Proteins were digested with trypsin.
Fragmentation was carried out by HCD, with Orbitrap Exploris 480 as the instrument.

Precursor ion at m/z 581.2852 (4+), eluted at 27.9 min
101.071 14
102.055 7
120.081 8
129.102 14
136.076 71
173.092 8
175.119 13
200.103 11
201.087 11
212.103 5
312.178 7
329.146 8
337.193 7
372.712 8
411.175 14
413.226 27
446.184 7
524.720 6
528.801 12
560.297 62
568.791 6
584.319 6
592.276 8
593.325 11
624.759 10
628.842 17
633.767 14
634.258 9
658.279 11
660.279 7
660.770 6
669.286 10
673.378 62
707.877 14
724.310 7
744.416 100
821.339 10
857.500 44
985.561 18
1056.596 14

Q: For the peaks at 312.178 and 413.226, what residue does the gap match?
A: The observed gap, 101.048, agrees with the residue mass of threonine (T), 101.048.

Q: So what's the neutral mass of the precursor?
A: The m/z less the proton mass (1.00728), all multiplied by 4, is 2321.112 Da.

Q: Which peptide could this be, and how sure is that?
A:
- YGKNENDSGTAEAQIALFTHR [very strong, 99%]

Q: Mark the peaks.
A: 101.071 imm. Q, 102.055 imm. E, 120.081 imm. F, 136.076 imm. Y, 173.092 internal TA, 175.119 y1+, 200.103 internal AQ, 201.087 internal AE, 312.178 y2+, 329.146 internal EAQ, 337.193 y5++, 372.712 y6++, 411.175 b7++, 413.226 y3+, 524.720 b10-H2O++, 528.801 y9++, 560.297 y4+, 584.319 y10-H2O++, 592.276 b5+, 593.325 y10++, 624.759 b12-H2O++, 628.842 y11++, 633.767 b12++, 660.279 b13-H2O++, 660.770 b13-NH3++, 669.286 b13++, 673.378 y5+, 707.877 y13++, 724.310 b14-H2O++, 744.416 y6+, 821.339 b7+, 857.500 y7+, 985.561 y8+, 1056.596 y9+

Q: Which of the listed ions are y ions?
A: y1, y2, y3, y4, y5, y6, y7, y8, y9, y10, y11 and y13.

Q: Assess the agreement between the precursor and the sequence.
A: The mass error is +3.5 ppm, as the calculated m/z is 581.2832.

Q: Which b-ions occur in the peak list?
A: b5, b7, b12 and b13.

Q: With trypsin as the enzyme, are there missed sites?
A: Yes: after K3 (1 in all).